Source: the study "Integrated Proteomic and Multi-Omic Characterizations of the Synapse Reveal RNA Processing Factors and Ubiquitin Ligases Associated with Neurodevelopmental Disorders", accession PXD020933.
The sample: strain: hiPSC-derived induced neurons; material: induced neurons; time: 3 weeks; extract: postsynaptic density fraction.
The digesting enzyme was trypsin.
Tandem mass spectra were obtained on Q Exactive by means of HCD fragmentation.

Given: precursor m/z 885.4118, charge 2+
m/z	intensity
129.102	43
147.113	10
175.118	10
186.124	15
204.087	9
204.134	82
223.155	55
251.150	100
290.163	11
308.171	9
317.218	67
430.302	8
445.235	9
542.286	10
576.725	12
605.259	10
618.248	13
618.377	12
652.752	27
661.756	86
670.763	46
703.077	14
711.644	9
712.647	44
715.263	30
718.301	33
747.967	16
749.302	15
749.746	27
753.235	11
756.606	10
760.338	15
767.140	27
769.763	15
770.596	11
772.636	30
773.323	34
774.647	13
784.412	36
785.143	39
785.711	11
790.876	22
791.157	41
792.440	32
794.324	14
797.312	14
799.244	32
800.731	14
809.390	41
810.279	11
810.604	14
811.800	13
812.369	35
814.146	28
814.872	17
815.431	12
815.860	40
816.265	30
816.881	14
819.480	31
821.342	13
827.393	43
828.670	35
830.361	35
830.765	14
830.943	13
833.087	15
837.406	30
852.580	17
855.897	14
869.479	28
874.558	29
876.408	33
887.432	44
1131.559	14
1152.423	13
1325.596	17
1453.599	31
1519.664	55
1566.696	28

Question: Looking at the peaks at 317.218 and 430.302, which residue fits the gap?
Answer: Observed 113.084, residue mass 113.084, matched to leucine or isoleucine (L/I).

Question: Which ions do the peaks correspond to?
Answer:
m/z 129.102: y1-18
m/z 147.113: y1
m/z 186.124: y2-18
m/z 204.134: y2
m/z 223.155: a2
m/z 251.150: b2
m/z 290.163: b3-18
m/z 308.171: b3
m/z 317.218: y3
m/z 430.302: y4
m/z 445.235: b4
m/z 576.725: b10^2+
m/z 605.259: b5
m/z 618.248: b11-18^2+
m/z 618.377: y6
m/z 661.756: b12-18^2+
m/z 670.763: b12^2+
m/z 718.301: b13-18^2+
m/z 760.338: y14^2+
m/z 812.369: b15^2+
m/z 816.881: y15^2+
m/z 821.342: b7
m/z 876.408: parent-18^2+
m/z 1152.423: b10
m/z 1325.596: y12
m/z 1453.599: b13
m/z 1519.664: y14
m/z 1566.696: b14

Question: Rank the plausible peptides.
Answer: HLGHC(cam)TDTDDTSLLGK
How sure: 0.99

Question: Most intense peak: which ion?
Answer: For m/z 251.150, the assignment is b2: the first 2 residues (HL), charge 1+.

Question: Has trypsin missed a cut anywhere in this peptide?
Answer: Zero.

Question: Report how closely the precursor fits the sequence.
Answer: Theory gives m/z 885.4098; the error is then +2.3 ppm.

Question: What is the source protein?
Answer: Tomoregulin-1 (TMEFF1, Q8IYR6, Homo sapiens), residues 231 to 246.